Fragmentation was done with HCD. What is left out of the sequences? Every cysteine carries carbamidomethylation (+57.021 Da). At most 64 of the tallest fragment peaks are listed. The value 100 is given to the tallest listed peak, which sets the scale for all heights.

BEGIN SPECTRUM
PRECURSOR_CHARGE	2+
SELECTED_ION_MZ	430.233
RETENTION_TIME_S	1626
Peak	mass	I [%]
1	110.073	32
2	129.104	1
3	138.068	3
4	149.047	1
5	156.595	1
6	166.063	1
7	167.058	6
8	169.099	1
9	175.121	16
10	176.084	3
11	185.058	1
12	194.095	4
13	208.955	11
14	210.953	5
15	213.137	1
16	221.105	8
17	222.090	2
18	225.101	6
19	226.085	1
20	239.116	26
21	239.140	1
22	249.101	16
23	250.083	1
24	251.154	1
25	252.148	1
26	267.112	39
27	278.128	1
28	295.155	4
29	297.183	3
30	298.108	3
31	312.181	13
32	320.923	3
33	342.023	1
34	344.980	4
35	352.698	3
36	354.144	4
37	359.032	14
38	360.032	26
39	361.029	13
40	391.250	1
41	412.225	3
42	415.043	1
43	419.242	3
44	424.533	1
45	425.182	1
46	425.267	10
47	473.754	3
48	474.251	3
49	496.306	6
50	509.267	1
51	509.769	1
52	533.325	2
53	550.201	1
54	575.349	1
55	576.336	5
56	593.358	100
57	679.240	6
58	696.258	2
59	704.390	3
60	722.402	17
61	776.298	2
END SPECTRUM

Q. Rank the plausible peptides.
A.
#1 HEPALHR [99%]

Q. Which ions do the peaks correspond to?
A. imm. H (110.073); internal-PA (169.099); y1 (175.121); a2 (239.116); b2-H2O (249.101); internal-LH (251.154); b2 (267.112); y2-NH3 (295.155); y5++ (297.183); y2 (312.181); y6-H2O++ (352.698); internal-PALH (419.242); y3 (425.267); y4 (496.306); y5-NH3 (576.336); y5 (593.358); y6-H2O (704.390); y6 (722.402)

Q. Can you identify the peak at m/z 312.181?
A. The ion y2 accounts for m/z 312.181: the last 2 residues (HR), charge 1+.

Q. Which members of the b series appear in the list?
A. b2.